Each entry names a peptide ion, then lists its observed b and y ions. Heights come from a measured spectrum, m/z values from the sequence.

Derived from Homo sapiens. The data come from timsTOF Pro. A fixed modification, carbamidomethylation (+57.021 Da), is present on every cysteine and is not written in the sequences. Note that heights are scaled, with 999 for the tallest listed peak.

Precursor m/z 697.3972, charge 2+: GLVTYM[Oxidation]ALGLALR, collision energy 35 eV
1124.613[433] [y(10)]
1023.566[588] [y(9)]
922.470[655] [b(9)]
860.502[999] [y(8)]
713.467[500] [y(7)]
642.430[477] [y(6)]
529.346[599] [y(5)]
472.324[833] [y(4)]
371.229[755] [b(4)]
359.240[511] [y(3)]
288.203[555] [y(2)]
270.181[999] [b(3)]

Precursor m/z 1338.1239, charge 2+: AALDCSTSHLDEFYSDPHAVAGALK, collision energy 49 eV
1171.505[438] [b(11)]
978.537[112] [y(10)]
943.394[573] [b(9)]
863.510[460] [y(9)]
766.457[449] [y(8)]
558.361[629] [y(6)]
531.223[909] [b(5)]
459.293[999] [y(5)]

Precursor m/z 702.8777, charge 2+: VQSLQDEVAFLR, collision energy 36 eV
1305.680[197] [y(11)]
1177.621[520] [y(10)]
1090.589[999] [y(9)]
977.505[772] [y(8)]
970.484[239] [b(9)]
849.446[634] [y(7)]
800.378[155] [b(7)]
734.420[377] [y(6)]
671.336[395] [b(6)]
605.377[652] [y(5)]
556.309[227] [b(5)]
506.309[580] [y(4)]
435.271[281] [y(3)]
428.250[269] [b(4)]
315.166[664] [b(3)]
288.203[209] [y(2)]
228.134[473] [b(2)]

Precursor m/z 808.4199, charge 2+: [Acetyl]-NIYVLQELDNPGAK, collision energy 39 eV
1346.695[68] [y(12)]
1183.632[82] [y(11)]
1084.563[517] [y(10)]
971.479[150] [y(9)]
902.462[299] [b(7)]
843.421[184] [y(8)]
773.419[320] [b(6)]
714.378[999] [y(7)]
645.361[313] [b(5)]
601.294[523] [y(6)]
532.277[619] [b(4)]
486.267[299] [y(5)]
433.208[707] [b(3)]
372.224[462] [y(4)]
270.145[693] [b(2)]